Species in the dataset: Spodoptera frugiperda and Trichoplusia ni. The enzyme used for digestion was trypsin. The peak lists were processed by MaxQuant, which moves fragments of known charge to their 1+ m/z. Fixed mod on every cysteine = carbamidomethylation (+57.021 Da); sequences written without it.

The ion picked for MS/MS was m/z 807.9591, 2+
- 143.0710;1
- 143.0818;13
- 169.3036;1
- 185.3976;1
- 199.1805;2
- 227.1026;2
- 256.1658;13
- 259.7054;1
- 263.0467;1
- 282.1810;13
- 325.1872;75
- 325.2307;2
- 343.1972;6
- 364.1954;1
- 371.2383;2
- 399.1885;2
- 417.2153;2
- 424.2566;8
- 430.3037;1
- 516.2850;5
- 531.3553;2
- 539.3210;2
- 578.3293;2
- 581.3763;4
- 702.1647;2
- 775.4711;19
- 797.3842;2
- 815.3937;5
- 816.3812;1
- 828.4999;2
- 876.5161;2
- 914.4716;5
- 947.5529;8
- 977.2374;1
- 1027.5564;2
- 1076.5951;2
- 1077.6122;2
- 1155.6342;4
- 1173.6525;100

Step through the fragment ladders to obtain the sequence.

Since the precursor at m/z 807.9591 has charge 2+, its neutral mass is 1613.904 Da.

The y series is read from the C-terminus and starts from water plus a proton (19.018):
y ion 430.3037: +411.2859 = an unread stretch
y ion 531.3553: +101.0516 = T
y ion 775.4711: +244.1158 = a gap that may be F + P, or L/I + M (this step gives no order)
y ion 876.5161: +101.0450 = T
y ion 947.5529: +71.0368 = A
y ion 1076.5951: +129.0422 = E
y ion 1173.6525: +97.0574 = P
The gap from the last y ion to the whole peptide (MH+) is 441.26, which corresponds to an unread stretch

The b series is read from the N-terminus and starts from a proton (1.007):
b ion 143.0818: +142.0745 = maybe A + A
b ion 256.1658: +113.0840 = L/I
b ion 343.1972: +87.0314 = S
b ion 539.3210: +196.1238 = a gap that may be P + V (this step gives no order)

Joining the ladders at b 343.1972 and y 1173.6525: 99.07 = V

Together the steps give [142.0745]LSVPEAT[244.1158]T[411.2859], with each open stretch written as its mass. L is written for L/I.

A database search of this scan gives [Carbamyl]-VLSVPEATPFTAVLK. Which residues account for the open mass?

[Carbamyl]-V weighs 142.074, for the gap of 142.0745.
PF weighs 244.121, for the gap of 244.1158.
AVLK weighs 411.285, for the gap of 411.2859.
Whole peptide: calculated 1613.903 Da, measured 1613.904.

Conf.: 0.85
Ions assigned: 430.3037 [y4], 531.3553 [y5], 775.4711 [y7], 876.5161 [y8], 947.5529 [y9], 1076.5951 [y10], 1173.6525 [y11], 143.0818 [b1], 256.1658 [b2], 343.1972 [b3], 539.3210 [b5], 1155.6342 [y11-18], 578.3293 [y11-18(2+)], 325.1872 [b3-18], 424.2566 [b4-18], 227.1026 [int. PE], 399.1885 [int. PEAT], 417.2153 [int. ATPF], 516.2850 [int. PFTAV]